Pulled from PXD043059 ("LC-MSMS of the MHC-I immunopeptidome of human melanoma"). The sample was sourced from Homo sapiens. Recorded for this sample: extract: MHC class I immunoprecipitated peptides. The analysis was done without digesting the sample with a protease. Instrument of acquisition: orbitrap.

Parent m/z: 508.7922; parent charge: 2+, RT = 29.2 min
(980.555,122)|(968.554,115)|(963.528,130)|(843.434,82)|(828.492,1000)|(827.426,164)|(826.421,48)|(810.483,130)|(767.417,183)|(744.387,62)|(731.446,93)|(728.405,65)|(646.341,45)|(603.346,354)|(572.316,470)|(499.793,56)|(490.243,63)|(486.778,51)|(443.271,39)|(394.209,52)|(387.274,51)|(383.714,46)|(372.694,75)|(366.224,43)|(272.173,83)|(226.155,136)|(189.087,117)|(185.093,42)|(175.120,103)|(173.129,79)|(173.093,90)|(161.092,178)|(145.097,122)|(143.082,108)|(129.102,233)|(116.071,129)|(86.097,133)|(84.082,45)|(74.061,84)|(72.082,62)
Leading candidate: STPKTDVLR (98%)
Molecular formula: C43H77N13O15 | Theoretical neutral mass: 1015.5662 Da | Precursor mass error: +3.6 ppm | Share of listed intensity explained: 49% | Cleavages seen: 5 of 8 | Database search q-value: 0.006 | Species: Homo sapiens
Fragment ions:
y7+ 828.492
y5+ 603.346
a2+ 161.092
int PK 226.155
immonium L/I 86.097
y7-H2O+ 810.483
b2+ 189.087
y1+ 175.120
y6+ 731.446
immonium T 74.061
immonium V 72.082
p-H2O++ 499.793
y3+ 387.274
immonium K-NH3 84.082
y6++ 366.224